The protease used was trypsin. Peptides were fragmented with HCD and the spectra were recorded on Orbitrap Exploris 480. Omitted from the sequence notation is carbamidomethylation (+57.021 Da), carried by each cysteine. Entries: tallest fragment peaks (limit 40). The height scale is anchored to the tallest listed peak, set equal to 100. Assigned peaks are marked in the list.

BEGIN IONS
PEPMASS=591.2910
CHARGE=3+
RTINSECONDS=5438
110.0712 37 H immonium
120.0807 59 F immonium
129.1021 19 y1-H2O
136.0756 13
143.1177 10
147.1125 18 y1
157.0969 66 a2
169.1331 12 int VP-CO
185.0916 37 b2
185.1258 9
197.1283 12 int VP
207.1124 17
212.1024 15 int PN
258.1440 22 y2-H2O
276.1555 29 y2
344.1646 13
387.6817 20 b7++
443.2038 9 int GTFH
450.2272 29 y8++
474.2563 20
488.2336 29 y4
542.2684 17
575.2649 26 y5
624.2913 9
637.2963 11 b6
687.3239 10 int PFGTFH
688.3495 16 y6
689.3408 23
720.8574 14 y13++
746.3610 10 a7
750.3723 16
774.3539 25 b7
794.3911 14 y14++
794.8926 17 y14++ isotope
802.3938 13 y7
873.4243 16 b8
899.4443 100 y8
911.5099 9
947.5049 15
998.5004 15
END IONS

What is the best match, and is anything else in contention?
SPFGTFHVPNISPDEK - almost certain, 99%

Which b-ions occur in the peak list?
b2, b6, b7 and b8.